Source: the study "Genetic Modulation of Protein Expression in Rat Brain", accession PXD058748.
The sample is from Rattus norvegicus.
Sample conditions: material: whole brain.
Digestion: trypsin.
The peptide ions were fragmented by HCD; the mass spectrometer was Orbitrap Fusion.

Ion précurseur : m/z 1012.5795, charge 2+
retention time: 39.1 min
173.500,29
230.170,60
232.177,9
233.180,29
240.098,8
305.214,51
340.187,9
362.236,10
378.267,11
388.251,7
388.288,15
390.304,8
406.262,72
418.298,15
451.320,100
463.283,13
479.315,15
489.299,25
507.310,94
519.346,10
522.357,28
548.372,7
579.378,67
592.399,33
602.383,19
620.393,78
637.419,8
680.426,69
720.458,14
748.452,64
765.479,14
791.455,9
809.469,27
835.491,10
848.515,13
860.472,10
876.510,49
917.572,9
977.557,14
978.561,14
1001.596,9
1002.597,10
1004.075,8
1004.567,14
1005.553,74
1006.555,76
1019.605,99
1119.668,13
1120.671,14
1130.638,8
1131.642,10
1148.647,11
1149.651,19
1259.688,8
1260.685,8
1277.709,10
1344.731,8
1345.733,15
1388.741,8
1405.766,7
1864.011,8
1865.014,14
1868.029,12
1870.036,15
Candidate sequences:
* (tmtpro)-TTIQQEPLETGAK(tmtpro)	firm, 99%
Elemental formula: C76[13C]14H152N18[15N]4O29
Precursor mass error: -0.1 ppm
Explained intensity: 74%
Bonds covered: 11 of 12
Observed mass: 2023.144 Da
Annotated peaks:
m/z 451.320: y1
m/z 522.357: y2
m/z 579.378: y3
m/z 680.426: y4
m/z 809.469: y5
m/z 1019.605: y7
m/z 1148.647: y8
m/z 406.262: b1
m/z 507.310: b2
m/z 620.393: b3
m/z 748.452: b4
m/z 876.510: b5
m/z 1005.553: b6
m/z 1344.731: b9
m/z 791.455: y5-H2O
m/z 1001.596: y7-H2O
m/z 1130.638: y8-H2O
m/z 1259.688: y9-NH3
m/z 489.299: b2-H2O
m/z 602.383: b3-H2O
m/z 378.267: a1
m/z 479.315: a2
m/z 592.399: a3
m/z 720.458: a4
m/z 848.515: a5
m/z 977.557: a6
m/z 1004.075: precursor-NH3(2+)
m/z 340.187: internal EPL
m/z 305.214: tag ion
m/z 978.561: a6 iso1
m/z 1002.597: y7-H2O iso1
m/z 1006.555: b6 iso1
m/z 1131.642: y8-H2O iso1
m/z 1260.685: y9-NH3 iso1